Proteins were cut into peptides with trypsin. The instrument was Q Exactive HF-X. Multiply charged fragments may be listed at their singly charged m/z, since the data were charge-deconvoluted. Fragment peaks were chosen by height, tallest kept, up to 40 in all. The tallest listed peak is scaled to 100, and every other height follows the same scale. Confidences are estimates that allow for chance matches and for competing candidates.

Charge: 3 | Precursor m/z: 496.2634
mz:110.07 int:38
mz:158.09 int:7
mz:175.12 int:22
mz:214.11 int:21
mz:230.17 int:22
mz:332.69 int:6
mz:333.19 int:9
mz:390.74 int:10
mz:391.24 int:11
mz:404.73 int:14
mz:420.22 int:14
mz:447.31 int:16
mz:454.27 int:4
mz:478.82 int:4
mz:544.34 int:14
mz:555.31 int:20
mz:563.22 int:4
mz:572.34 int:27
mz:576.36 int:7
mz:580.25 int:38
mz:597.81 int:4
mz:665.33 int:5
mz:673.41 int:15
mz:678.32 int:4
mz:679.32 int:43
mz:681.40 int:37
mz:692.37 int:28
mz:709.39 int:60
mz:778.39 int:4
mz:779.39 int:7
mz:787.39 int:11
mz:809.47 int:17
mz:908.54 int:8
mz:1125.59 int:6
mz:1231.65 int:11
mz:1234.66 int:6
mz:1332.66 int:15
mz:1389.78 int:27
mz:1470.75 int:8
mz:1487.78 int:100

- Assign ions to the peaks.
  immonium H: 110.07
y1-NH3: 158.09
y1: 175.12
intact tag: 230.17
b5++: 404.73
y4: 420.22
b6++: 454.27
a3: 544.34
b3-NH3: 555.31
y5-NH3: 563.22
b3: 572.34
y5: 580.25
y6: 679.32
a4: 681.40
b4-NH3: 692.37
b4: 709.39
y7: 778.39

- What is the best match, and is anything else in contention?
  {"(tmt)-RGEHVVC(cam)GSTR": 0.99}

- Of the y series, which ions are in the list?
  y1, y4, y5, y6 and y7.

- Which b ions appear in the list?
  b3, b4, b5 and b6.

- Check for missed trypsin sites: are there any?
  The peptide has 1, after R1.